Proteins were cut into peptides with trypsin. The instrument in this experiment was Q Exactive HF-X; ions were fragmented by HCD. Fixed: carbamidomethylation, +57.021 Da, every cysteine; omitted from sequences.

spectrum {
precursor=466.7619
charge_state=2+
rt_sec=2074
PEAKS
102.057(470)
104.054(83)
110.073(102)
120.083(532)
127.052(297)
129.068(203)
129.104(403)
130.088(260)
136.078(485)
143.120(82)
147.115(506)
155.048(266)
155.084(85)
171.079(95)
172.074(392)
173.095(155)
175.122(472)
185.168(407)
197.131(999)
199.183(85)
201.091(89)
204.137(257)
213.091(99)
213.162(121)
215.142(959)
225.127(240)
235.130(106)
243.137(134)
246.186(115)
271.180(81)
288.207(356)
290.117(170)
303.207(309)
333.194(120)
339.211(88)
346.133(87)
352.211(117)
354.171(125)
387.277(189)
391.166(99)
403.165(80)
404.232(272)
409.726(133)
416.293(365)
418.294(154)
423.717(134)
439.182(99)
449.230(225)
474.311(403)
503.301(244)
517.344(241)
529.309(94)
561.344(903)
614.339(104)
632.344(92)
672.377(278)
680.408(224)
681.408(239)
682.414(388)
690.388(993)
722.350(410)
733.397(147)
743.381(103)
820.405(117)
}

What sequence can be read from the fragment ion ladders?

The neutral mass is 931.509 Da for the 2+ precursor at m/z 466.7619.

y ladder, read from the C-terminal end, beginning with water plus a proton (19.018):
y1 175.122: +156.104 = R
y2 288.207: +113.085 = L/I
y3 387.277: +99.070 = V
y4 474.311: +87.034 = S
y5 561.344: +87.033 = S
y6 690.388: +129.044 = E
From the end of the y ladder to the whole peptide (MH+): 242.13 = a mass that would fit E + L/I, or K + N

So far the sequence reads [gap 242.13]ESSVLR, with masses in place of the unread parts. L stands for leucine or isoleucine, which have the same mass.

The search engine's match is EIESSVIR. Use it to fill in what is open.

242.13 Da is EI, whose residues add up to 242.127.
Whole peptide: calculated 931.497 Da, measured 931.509.

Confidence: 0.99
Explained peaks: a1 = 102.057, y1 = 175.122, a2 = 215.142, b2-H2O = 225.127, b2 = 243.137, y2-NH3 = 271.180, y2 = 288.207, b3-H2O = 354.171, y3 = 387.277, y4 = 474.311, y5 = 561.344, y6-H2O = 672.377, y6 = 690.388